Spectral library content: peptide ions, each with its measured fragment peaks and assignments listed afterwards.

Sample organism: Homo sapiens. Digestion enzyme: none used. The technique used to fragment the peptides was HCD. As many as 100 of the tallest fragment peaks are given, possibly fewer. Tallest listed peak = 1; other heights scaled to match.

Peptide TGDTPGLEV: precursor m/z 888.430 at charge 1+
-----
514.288 1.00 <y5>
397.208 0.59 <internal-PGLE>
268.165 0.43 <internal-PGL>
155.082 0.24
274.104 0.19 <b3>
369.215 0.18 <internal-TPGL>
178.265 0.15
624.296 0.15 <b7-H2O>
240.170 0.13
496.279 0.13 <y5-H2O>
243.134 0.12
375.152 0.11 <b4>
803.446 0.11
753.341 0.10 <b8-H2O>
642.310 0.08 <b7>
415.219 0.08
511.214 0.08 <b6-H2O>
171.112 0.08
217.082 0.08
541.263 0.07
351.204 0.07
615.336 0.07 <y6>
229.119 0.07 <y2-H2O>
357.142 0.06 <b4-H2O>
300.156 0.06 <internal-GLE>
443.209 0.06
495.257 0.06
596.315 0.05
529.222 0.05 <b6>
606.286 0.05
870.441 0.05
493.203 0.05
454.194 0.05 <b5-H2O>
382.174 0.05
172.109 0.05
523.249 0.04
159.077 0.04 <b2>
498.260 0.04
143.118 0.04
477.245 0.04
341.221 0.04
794.140 0.04
537.263 0.04
670.296 0.04
480.246 0.04
735.339 0.04
345.379 0.04
518.252 0.04
771.349 0.03 <b8>
247.129 0.03 <y2>
871.231 0.03
798.860 0.03
450.792 0.03
211.109 0.03
199.107 0.03
411.512 0.03
278.112 0.03
456.502 0.03
871.991 0.03
485.202 0.03
446.551 0.03
159.091 0.02
129.103 0.02
115.302 0.01
-----
P(correct): 99%